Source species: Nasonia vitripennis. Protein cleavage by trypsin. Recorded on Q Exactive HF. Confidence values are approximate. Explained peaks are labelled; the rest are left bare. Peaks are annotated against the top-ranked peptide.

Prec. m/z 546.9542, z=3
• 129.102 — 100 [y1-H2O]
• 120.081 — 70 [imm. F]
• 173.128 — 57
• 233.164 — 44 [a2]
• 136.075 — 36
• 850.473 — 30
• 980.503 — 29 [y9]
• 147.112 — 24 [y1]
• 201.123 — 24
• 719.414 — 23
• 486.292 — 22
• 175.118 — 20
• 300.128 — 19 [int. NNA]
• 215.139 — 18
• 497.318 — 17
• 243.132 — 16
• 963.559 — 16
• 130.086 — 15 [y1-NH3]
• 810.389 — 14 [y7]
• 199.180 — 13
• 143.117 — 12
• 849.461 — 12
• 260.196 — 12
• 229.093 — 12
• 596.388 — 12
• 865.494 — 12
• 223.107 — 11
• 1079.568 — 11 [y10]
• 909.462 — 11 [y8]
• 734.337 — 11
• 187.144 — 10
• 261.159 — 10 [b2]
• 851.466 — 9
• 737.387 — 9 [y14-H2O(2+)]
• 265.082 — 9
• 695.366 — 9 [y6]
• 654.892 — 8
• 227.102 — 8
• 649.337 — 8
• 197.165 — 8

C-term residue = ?
Lysine (K).

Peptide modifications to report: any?
No, there is none to report.

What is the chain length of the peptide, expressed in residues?
A total of 15 residues.

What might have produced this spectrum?
FINNAVAVDSFKEGK
Confidence: confident, 99%

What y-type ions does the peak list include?
y1, y6, y7, y8, y9 and y10.

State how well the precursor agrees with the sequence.
Expected m/z 546.9544; deviation -0.3 ppm.

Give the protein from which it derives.
Uncharacterized protein (100118531, A0A7M6UVR8), residues 481 to 495 (shared; other genes: 1).